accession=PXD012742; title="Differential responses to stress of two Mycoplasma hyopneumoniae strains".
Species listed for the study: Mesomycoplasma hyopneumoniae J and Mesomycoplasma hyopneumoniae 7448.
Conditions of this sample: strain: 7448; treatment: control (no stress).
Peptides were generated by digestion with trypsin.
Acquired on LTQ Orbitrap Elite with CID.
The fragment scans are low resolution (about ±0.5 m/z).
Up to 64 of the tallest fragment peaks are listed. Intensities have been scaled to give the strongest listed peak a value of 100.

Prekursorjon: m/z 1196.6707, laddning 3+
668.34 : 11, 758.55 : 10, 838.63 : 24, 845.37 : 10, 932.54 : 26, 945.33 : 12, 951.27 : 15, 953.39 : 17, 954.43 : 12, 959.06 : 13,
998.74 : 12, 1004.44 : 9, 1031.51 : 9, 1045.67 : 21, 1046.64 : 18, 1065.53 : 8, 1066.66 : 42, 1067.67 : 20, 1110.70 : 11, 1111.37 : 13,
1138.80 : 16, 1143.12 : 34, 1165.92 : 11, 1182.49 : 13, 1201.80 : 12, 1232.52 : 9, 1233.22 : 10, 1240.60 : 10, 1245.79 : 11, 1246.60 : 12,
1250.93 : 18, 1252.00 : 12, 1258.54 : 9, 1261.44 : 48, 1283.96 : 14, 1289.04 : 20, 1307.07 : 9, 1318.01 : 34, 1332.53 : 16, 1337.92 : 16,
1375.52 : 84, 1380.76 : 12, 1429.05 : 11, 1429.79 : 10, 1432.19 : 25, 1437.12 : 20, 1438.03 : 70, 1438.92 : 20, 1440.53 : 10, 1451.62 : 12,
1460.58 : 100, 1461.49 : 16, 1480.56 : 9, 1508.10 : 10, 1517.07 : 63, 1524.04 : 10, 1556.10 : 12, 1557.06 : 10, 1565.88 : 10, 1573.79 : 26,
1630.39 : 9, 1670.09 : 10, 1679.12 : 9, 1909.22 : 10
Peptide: AKEIILGIDLGTTNSVVAIIENQKPVVLENPN(+0.98)GK, probability 55%; or AKEIILGIDLGTTNSVVAIIENQKPVVLEN(+0.98)PNGK, probability 10%; or AKEIILGIDLGTTNSVVAIIEN(+0.98)QKPVVLENPNGK, probability 10%; or AKEIILGIDLGTTNSVVAIIENQ(+0.98)KPVVLENPNGK, probability 5%
Positional isomers that this scan does not fully resolve.
Labelled peaks, taking the likeliest candidate: b(6)+ = 668.34 | b(8)+ = 838.63 | y(17)++ = 932.54 | y(19)++ = 1031.51 | b(10)+ = 1066.66 | y(23)++ = 1233.22 | b(24)++ = 1261.44 | y(25)++ = 1318.01 | y(26)++ = 1375.52 | y(13)+ = 1438.03 | y(13)+ isotope = 1438.92 | y(28)++ = 1460.58 | y(29)++ = 1517.07 | y(31)++ = 1630.39 | b(19)+ = 1909.22